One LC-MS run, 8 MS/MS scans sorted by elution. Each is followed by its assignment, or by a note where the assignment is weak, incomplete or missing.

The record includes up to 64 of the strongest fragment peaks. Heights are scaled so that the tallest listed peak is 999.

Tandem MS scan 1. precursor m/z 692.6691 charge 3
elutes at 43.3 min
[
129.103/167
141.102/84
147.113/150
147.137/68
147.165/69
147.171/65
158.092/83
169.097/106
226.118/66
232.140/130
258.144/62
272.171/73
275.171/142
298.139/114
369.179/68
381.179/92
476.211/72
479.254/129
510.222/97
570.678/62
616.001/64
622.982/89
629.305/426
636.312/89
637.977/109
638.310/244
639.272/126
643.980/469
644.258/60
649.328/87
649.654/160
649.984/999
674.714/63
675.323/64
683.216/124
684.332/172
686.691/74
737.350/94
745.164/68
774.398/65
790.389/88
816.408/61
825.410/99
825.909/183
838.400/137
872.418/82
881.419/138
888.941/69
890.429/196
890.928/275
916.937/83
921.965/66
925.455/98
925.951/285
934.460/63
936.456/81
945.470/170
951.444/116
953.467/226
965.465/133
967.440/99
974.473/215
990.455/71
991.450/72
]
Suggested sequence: GAPAEAGK(ac)EQKETNIESM(ox)K (prob. 45%); else GAPAEAGKEQK(ac)ETNIESM(ox)K (prob. 40%)
Species: Homo sapiens
Neutral mass: 2074.985 Da
Labelled peaks, assuming the first: 129.103: y1-H2O | 147.113: y1 | 226.118: b3 | 298.139: internal PAE | 369.179: y6++ | 381.179: y3 | 510.222: y4 | 649.984: y17+++ | 737.350: y6 | 774.398: y7-CH4SO | 790.389: y13++ | 825.909: y14++ | 838.400: y7 | 881.419: y15-H2O++ | 890.429: y15++ | 890.928: y15++ M+1 | 916.937: y16-H2O++ | 925.951: y16++ | 965.465: b18++ | 967.440: y8 | 974.473: y17++

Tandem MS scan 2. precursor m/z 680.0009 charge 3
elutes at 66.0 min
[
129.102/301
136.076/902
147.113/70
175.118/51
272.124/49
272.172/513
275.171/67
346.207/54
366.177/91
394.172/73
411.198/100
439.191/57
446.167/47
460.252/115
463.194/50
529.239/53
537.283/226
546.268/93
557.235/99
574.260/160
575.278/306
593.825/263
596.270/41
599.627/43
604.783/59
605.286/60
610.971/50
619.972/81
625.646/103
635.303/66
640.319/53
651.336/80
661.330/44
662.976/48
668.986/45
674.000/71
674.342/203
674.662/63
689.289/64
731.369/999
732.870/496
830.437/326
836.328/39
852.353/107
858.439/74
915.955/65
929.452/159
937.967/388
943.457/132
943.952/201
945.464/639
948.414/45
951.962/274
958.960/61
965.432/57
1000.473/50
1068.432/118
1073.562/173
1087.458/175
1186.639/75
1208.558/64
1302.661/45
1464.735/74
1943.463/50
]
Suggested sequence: YE(-h2o)NGKYDIKDVGVDNAGAK (prob. 85%)
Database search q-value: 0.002
Species: Escherichia coli
Neutral mass: 2036.981 Da
Labelled peaks: 129.102: y1-H2O | 136.076: immonium Y | 147.113: y1 | 272.124: internal DVG | 275.171: y3 | 346.207: y4 | 411.198: internal E(-h2o)NGK | 446.167: b4 | 460.252: y5 | 537.283: y11++ | 546.268: a5 | 557.235: b5-NH3 | 574.260: b5 | 575.278: y6 | 593.825: y12++ | 596.270: b10-NH3++ | 604.783: b10++ | 605.286: b10++ M+1 | 625.646: y18+++ | 651.336: y13++ | 674.000: p-H2O+++ | 674.342: y7 | 731.369: y8 | 732.870: y14++ | 830.437: y9 | 852.353: b7 | 929.452: y18-NH3++ | 937.967: y18++ | 945.464: y10 | 948.414: b8-NH3 | 965.432: b8 | 1073.562: y11 | 1186.639: y12 | 1208.558: b10 | 1464.735: y14

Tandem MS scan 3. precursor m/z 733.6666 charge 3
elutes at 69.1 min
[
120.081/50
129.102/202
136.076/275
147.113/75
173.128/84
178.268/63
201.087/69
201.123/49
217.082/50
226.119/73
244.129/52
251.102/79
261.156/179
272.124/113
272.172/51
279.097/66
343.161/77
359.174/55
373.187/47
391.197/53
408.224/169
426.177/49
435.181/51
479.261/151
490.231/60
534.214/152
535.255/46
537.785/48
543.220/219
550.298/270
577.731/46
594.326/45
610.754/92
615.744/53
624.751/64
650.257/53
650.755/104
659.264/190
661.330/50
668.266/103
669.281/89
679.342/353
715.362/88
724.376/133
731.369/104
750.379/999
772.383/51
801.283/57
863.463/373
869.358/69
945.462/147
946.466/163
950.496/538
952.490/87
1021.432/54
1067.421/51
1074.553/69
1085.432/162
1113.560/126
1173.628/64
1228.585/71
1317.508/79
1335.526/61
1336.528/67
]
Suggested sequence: NK(ac)HM(ox)NADTDYSIAEAAFNK selected as M+1 (prob. 80%); else (ac)-NKHM(ox)NADTDYSIAEAAFNK selected as M+1 (prob. 15%)
Species: Escherichia coli
Neutral mass: 2197.978 Da (M+1 peak)
Labelled peaks, assuming the first: 120.081: immonium F | 129.102: y1-H2O | 136.076: immonium Y | 147.113: y1 | 173.128: internal SI-CO | 201.087: internal AE | 201.123: internal SI | 217.082: internal DT | 244.129: y2-NH3 | 251.102: internal YS | 261.156: y2 | 272.124: internal AEA | 279.097: internal DY | 343.161: internal AEAA | 391.197: y3-NH3 | 408.224: y3 | 426.177: b7-H2O++ | 435.181: b7++ | 479.261: y4 | 534.214: b9-H2O++ | 543.220: b9++ | 550.298: y5 | 615.744: b10-H2O++ | 624.751: b10++ | 659.264: b11-H2O++ | 661.330: y6-H2O | 668.266: b11++ | 679.342: y6 | 750.379: y7 | 863.463: y8 | 869.358: b7 | 950.496: y9 | 1021.432: b9-CH4SO | 1067.421: b9-H2O | 1085.432: b9 | 1113.560: y10 | 1228.585: y11 | 1317.508: b11-H2O | 1335.526: b11 | 1336.528: b11 M+1

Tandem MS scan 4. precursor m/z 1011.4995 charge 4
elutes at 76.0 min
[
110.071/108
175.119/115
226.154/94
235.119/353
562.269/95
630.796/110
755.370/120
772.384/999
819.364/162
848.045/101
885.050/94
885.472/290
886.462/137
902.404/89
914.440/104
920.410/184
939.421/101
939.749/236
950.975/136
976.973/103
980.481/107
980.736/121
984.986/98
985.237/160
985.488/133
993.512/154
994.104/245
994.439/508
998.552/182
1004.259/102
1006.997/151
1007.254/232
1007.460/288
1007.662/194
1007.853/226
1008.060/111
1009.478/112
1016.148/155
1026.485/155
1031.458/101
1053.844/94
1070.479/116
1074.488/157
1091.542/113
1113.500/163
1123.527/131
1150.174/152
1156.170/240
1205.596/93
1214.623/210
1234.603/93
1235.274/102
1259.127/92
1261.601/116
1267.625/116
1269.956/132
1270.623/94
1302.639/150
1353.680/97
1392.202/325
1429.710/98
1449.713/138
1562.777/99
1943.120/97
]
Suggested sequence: HPPVESGDTPKDPAVISK(me3)SPSMAQDSGASELLPNGDLEK (prob. 30%)
Neutral mass: 4041.969 Da
Labelled peaks: 110.071: immonium H | 235.119: b2 | 630.796: b12++ | 772.384: y7 | 819.364: b8 | 885.472: y8 | 902.404: b9-H2O | 920.410: b9 | 998.552: y9 | 1006.997: p-H2O++++ | 1007.254: p-NH3++++ | 1214.623: y11 | 1302.639: y38+++ | 1392.202: y27++ | 1429.710: y14 | 1449.713: y28++

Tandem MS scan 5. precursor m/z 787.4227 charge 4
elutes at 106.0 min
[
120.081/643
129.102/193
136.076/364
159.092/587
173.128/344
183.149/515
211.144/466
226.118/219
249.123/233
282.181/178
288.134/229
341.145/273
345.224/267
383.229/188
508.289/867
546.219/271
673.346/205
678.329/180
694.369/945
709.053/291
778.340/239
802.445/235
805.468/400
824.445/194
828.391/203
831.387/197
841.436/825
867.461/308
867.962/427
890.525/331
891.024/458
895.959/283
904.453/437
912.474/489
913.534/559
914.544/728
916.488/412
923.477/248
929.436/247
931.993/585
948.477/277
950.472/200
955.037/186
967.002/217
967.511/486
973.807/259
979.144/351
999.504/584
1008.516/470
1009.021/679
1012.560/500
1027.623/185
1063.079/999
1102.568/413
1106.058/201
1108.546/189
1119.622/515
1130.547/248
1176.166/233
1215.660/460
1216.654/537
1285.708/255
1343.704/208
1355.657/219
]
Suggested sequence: EFLENYLLTDEGLEAVNKDK(cam)PLGAVALK (prob. 15%); else EFLENYLLTDEGLEAVNK(cam)DKPLGAVALK (prob. 15%)
Neutral mass: 3145.662 Da
Labelled peaks, assuming the first: 120.081: immonium F | 129.102: y1-H2O | 136.076: immonium Y | 249.123: a2 | 709.053: y20+++ | 778.340: b6-H2O | 805.468: y15++ | 890.525: y17++ | 891.024: y17++ M+1 | 955.037: y18++ | 1012.560: y19++ | 1063.079: y20++ | 1119.622: y21++ | 1176.166: y22++

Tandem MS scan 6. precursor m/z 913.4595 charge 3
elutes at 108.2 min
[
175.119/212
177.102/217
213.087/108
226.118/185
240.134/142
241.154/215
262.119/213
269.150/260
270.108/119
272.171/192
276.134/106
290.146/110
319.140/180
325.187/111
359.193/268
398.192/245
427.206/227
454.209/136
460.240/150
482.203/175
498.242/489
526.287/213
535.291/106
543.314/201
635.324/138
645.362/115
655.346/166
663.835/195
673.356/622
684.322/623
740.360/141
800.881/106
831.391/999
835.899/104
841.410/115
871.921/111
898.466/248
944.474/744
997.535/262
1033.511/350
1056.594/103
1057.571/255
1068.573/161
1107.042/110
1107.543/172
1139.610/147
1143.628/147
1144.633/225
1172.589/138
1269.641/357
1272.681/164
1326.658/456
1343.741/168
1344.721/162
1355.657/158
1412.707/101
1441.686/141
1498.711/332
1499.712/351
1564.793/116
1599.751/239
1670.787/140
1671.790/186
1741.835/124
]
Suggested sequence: (+26)-LEEKFPQVAATGDGPDIIFWAHDR (prob. 90%)
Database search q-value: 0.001
Species: Escherichia coli
Neutral mass: 2737.357 Da
Labelled peaks: 175.119: y1 | 213.087: internal PD | 226.118: internal PQ | 241.154: a2 | 269.150: b2 | 270.108: internal DGP | 290.146: y2 | 325.187: internal PQV | 398.192: b3 | 427.206: y3 | 498.242: y4 | 526.287: b4 | 635.324: y10++ | 645.362: a5 | 655.346: b5-H2O | 663.835: y11++ | 673.356: b5 | 684.322: y5 | 831.391: y6 | 835.899: y15++ | 841.410: b16++ | 898.466: b7 | 944.474: y7 | 997.535: b8 | 1033.511: y19++ | 1068.573: b9 | 1107.042: y20++ | 1107.543: y20++ M+1 | 1139.610: b10 | 1172.589: y9 | 1269.641: y10 | 1326.658: y11 | 1412.707: b13 | 1441.686: y12 | 1498.711: y13 | 1499.712: y13 M+1 | 1599.751: y14 | 1670.787: y15 | 1671.790: y15 M+1 | 1741.835: y16

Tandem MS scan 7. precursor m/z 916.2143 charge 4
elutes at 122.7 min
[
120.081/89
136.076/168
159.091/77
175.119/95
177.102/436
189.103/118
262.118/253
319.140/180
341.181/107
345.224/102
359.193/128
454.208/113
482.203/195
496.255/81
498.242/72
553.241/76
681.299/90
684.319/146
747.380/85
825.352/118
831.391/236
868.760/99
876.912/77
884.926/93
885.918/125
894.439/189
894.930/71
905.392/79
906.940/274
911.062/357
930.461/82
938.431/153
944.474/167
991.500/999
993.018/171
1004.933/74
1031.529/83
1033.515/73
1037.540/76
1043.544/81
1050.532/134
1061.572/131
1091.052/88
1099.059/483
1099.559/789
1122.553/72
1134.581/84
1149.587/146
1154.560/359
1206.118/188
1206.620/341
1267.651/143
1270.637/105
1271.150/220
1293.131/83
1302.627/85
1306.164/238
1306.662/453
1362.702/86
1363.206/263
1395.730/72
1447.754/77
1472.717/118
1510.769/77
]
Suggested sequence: (cam)-FGGYAQSGLLAEITPDKAFQDKLYPFTWDAVR (prob. 70%)
Neutral mass: 3660.828 Da
Labelled peaks: 120.081: immonium F | 136.076: immonium Y | 159.091: immonium W | 175.119: y1 | 177.102: a1 | 262.118: b2 | 319.140: b3 | 341.181: internal PDK | 345.224: y3 | 454.208: a4 | 482.203: b4 | 496.255: y8++ | 553.241: b5 | 681.299: b6 | 747.380: y6 | 825.352: b8 | 894.439: y7 | 930.461: b18-NH3++ | 938.431: b9 | 991.500: y8 | 993.018: y16++ | 1033.515: b10-H2O | 1050.532: y17++ | 1099.059: y18++ | 1099.559: y18++ M+1 | 1122.553: b11 | 1149.587: y19++ | 1154.560: y9 | 1206.118: y20++ | 1206.620: y20++ M+1 | 1267.651: y10 | 1270.637: y21++ | 1306.164: y22++ | 1306.662: y22++ M+1 | 1362.702: y23++ | 1363.206: y23++ M+1 | 1395.730: y11 | 1447.754: y25++ | 1510.769: y12

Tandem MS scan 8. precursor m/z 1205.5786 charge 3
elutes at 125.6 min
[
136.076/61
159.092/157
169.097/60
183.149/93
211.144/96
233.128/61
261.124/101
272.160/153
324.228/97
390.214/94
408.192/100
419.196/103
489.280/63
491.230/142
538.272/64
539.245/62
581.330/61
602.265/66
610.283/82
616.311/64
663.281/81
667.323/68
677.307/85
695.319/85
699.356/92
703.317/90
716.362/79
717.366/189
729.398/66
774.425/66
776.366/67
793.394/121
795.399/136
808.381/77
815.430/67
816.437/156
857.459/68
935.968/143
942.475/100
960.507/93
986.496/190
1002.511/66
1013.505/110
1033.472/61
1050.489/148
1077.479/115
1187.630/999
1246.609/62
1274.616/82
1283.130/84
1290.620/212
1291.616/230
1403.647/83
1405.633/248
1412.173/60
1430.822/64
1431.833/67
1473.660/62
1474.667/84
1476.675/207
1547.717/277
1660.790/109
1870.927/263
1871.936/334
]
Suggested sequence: SALM(ox)FNLQEPYFTWPLIAADGGYAFK(cam)YENGK (prob. 40%)
Neutral mass: 3613.714 Da
Labelled peaks: 136.076: immonium Y | 159.092: immonium W | 272.160: b3 | 324.228: internal PLI | 408.192: internal LM(ox)F | 419.196: b4 | 581.330: internal PLIAAD | 610.283: y5 | 616.311: b6-CH4SO | 663.281: b6-NH3 | 695.319: internal PYFTW | 703.317: y12++ | 729.398: b7-CH4SO | 776.366: b7-NH3 | 793.394: b7 | 795.399: y6 | 935.968: y17++ | 942.475: y7 | 986.496: b9-CH4SO | 1013.505: y8 | 1033.472: b9-NH3 | 1050.489: b9 | 1246.609: b11-CH4SO | 1274.616: y22-NH3++ | 1283.130: y22++ | 1290.620: y11 | 1291.616: y11 M+1 | 1405.633: y12 | 1476.675: y13 | 1547.717: y14 | 1660.790: y15 | 1870.927: y17 | 1871.936: y17 M+1

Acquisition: Sampled organism(s): Homo sapiens. Recorded for this sample: material: recombinant DNMT3A1 (1-427) in complex with H3Kc36me2 nucleosomes; treatment: EDC/sulfo-NHS cross-linking; extract: gel bands above DNMT3A1 1-427, tryptic digest. Protein digestion was performed with trypsin. Recorded on Orbitrap Fusion Lumos.